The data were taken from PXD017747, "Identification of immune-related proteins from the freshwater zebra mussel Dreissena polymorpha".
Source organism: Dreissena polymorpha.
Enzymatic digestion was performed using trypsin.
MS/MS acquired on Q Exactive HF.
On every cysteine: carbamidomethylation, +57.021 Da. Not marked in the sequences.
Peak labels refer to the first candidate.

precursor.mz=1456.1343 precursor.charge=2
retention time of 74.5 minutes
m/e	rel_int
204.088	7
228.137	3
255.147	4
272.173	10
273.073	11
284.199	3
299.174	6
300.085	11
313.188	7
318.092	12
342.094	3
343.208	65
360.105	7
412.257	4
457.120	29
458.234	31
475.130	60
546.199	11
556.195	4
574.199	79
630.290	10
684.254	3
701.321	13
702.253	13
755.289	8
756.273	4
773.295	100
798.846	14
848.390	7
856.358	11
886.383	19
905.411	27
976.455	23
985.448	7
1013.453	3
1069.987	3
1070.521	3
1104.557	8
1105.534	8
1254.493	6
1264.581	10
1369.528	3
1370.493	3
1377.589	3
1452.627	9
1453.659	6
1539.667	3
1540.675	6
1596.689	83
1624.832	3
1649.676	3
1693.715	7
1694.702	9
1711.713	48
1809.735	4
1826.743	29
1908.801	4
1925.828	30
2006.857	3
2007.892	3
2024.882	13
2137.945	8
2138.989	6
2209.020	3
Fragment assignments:
  1596.689 y16+
  343.208 y3+
  458.234 y4+
  905.411 y9+
  976.455 y10+
  798.846 y16++
  701.321 y7+
  856.358 b8-H2O+
  630.290 y6+
  272.173 y2+
  1264.581 y12+
  1452.627 y14+
  1104.557 y11+
  360.105 DED internal
  1693.715 y17-NH3+
  848.390 y8+
  255.147 y2-NH3+
  342.094 DED-H2O internal
  284.199 ALV internal
  2006.857 b19+
  1539.667 y15+
  1377.589 y13-H2O+
Leading candidate: CDEDVAALVIDNGSGMCKAGFAGDDAPR 90%
Modified residues: only the fixed ones | Share of listed intensity explained: 37% | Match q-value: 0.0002 | Protein match: Cytoplasmic actin (DPMN_085242, O76784) | Residues: 2-29 | Organism: Dreissena polymorpha | Neutral mass: 2910.254 Da | Order not shown by the fragments: C1-N12, G15-M16, G23-D24, P27-R28